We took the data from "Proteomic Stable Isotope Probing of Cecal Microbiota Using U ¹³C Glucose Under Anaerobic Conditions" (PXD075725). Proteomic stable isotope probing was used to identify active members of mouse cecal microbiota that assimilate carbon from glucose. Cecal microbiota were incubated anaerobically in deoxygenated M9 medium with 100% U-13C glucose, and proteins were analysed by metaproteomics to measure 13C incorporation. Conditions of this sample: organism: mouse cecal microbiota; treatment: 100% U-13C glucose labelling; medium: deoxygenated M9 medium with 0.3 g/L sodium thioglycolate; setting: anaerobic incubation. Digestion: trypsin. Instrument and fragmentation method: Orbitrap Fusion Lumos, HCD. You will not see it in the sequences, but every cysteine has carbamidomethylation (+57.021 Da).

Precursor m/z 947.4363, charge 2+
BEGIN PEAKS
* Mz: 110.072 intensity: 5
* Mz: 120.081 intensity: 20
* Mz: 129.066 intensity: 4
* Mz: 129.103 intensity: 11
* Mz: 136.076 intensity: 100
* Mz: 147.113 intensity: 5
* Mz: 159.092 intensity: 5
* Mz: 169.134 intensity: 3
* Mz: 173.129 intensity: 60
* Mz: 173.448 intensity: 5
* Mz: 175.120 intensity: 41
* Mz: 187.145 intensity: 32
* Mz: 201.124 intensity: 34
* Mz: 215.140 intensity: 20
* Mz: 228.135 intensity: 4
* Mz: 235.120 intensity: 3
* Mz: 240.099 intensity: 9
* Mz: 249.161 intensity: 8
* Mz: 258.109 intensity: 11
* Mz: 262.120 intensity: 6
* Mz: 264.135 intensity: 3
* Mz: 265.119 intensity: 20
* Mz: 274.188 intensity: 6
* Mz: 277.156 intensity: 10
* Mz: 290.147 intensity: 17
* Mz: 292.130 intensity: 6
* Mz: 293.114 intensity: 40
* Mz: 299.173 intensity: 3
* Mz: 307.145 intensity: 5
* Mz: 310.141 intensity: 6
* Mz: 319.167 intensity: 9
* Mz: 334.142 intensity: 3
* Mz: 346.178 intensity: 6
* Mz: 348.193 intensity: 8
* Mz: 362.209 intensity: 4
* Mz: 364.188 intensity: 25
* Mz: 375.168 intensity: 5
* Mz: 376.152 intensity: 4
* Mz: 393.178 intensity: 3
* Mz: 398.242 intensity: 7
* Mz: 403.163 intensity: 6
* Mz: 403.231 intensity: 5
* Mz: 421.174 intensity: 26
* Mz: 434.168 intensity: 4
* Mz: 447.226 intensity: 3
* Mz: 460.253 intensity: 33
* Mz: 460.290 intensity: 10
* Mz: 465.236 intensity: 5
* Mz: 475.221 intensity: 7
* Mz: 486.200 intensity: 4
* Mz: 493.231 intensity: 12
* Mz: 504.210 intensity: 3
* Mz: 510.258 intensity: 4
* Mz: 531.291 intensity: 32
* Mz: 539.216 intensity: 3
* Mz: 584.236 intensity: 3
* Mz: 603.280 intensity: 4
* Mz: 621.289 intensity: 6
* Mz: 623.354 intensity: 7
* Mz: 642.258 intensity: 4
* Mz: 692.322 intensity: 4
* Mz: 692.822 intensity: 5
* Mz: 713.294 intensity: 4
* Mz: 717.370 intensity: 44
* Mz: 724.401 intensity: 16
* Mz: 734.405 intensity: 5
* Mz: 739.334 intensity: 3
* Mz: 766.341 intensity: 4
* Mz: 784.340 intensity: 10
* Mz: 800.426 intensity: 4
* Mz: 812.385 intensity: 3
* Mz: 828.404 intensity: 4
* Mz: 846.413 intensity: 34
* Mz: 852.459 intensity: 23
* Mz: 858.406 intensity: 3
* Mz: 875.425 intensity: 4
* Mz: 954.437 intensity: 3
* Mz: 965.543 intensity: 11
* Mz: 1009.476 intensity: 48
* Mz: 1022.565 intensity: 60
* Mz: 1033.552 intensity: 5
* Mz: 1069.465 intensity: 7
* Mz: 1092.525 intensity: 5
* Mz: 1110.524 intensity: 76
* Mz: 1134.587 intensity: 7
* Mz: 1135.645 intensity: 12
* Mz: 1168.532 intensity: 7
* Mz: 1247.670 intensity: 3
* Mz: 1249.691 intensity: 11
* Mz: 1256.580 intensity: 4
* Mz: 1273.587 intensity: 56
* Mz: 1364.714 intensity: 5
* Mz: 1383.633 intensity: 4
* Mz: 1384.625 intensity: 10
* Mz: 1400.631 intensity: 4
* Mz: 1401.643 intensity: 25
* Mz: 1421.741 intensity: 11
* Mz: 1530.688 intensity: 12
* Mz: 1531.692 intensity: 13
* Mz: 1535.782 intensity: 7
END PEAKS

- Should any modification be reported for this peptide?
  The answer is no.

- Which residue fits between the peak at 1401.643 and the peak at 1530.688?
  Difference 129.045, in line with glutamate (E) (residue mass 129.043).

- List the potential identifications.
  1) SLYEQYTYEWAGIDR	almost certain, 99%

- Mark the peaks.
  175.120: y1 | 290.147: y2 | 403.231: y3 | 460.253: y4 | 531.291: y5 | 717.370: y6 | 846.413: y7 | 1009.476: y8 | 1110.524: y9 | 1273.587: y10 | 1401.643: y11 | 1530.688: y12 | 201.124: b2 | 364.188: b3 | 493.231: b4 | 621.289: b5 | 828.404: y7-H2O | 1383.633: y11-H2O | 1384.625: y11-NH3 | 692.322: y11-H2O 2+ | 346.178: b3-H2O | 475.221: b4-H2O | 603.280: b5-H2O | 766.341: b6-H2O | 173.129: a2 | 465.236: a4 | 129.066: AG internal | 240.099: EQ-H2O internal | 249.161: LY-CO internal | 258.109: EQ internal | 264.135: QY-CO internal | 265.119: YT internal | 277.156: LY internal | 292.130: QY internal | 293.114: YE internal | 375.168: QYT-H2O internal | 393.178: QYT internal | 403.163: YEQ-H2O internal | 421.174: YEQ internal | 584.236: YEQY internal | 136.076: immonium Y | 159.092: immonium W | 692.822: y11-H2O 2+ 13C | 1531.692: y12 13C

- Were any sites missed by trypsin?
  No, none.

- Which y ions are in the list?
  y1, y2, y3, y4, y5, y6, y7, y8, y9, y10, y11 and y12.

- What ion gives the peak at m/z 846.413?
  m/z 846.413 corresponds to y7, i.e. the last 7 residues (EWAGIDR), charge 1+.